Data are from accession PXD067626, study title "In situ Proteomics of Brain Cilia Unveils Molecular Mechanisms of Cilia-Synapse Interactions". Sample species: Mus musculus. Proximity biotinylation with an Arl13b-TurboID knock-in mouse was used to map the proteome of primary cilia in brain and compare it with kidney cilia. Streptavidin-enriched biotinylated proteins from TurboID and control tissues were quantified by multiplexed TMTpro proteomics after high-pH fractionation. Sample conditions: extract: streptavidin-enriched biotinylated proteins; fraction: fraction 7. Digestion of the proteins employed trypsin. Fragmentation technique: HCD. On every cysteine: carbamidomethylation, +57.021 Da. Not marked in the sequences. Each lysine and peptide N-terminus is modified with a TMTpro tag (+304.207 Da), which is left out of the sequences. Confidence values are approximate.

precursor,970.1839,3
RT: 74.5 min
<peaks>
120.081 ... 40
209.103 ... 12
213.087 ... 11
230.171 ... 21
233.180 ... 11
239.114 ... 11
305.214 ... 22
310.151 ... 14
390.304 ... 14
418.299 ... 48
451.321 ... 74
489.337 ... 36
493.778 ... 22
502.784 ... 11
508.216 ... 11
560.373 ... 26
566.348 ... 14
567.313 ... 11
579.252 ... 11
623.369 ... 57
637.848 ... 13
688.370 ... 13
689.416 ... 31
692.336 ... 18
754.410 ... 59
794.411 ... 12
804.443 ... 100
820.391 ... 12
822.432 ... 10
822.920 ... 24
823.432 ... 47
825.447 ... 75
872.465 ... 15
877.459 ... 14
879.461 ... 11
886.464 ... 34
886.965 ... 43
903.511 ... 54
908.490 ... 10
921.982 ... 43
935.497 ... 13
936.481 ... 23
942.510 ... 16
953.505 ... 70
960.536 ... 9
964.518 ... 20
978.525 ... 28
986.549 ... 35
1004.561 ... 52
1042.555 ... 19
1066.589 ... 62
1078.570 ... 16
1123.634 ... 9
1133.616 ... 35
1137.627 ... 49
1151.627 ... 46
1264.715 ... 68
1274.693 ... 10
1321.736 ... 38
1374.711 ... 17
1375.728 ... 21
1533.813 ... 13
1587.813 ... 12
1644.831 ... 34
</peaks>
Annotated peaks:
- 451.321: y1 +K
- 566.348: y2 +D
- 623.369: y3 +G
- 754.410: y4 +M
- 825.447: y5 +A
- 953.505: y6 +Q
- 1066.589: y7 +I
- 1137.627: y8 +A
- 1274.693: y9 +H
- 637.848: y9++
- 1375.728: y10 +T
- 688.370: y10++
- 1587.813: y12 +PD
- 794.411: y12++
- 1644.831: y13 +G
- 822.920: y13++
- 879.461: y14++ +I
- 418.299: b1 +L
- 489.337: b2 +A
- 560.373: b3 +A
- 689.416: b4 +E
- 804.443: b5 +D
- 903.511: b6 +V
- 1004.561: b7 +T
- 1151.627: b8 +F
- 1264.715: b9 +I
- 1321.736: b10 +G
- 1533.813: b12 +PD
- 886.464: b14++ +TH
- 921.982: b15++ +A
- 978.525: b16++ +I
- 1042.555: b17++ +Q
- 935.497: y6-H2O
- 936.481: y6-NH3
- 986.549: b7-H2O
- 1133.616: b8-H2O
- 877.459: b14-H2O++
- 390.304: a1
- 1123.634: a8
- 964.518: parent-NH3+++
- 209.103: HA internal
- 213.087: PD internal
- 239.114: TH internal
- 310.151: THA internal
- 120.081: F immonium
- 305.214: tag ion
- 886.965: b14++ M+1
Ranking:
* LAAEDVTFIGPDTHAIQAMGDK: 0.99
PTMs: only the fixed ones
Monoisotopic mass: 2907.5297 Da
Precursor mass error: +0.0 ppm
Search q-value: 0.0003
Protein match: Propionyl-CoA carboxylase alpha chain, mitochondrial (Pcca, Q91ZA3)
Location: 152-173
Precursor neutral mass: 2907.530 Da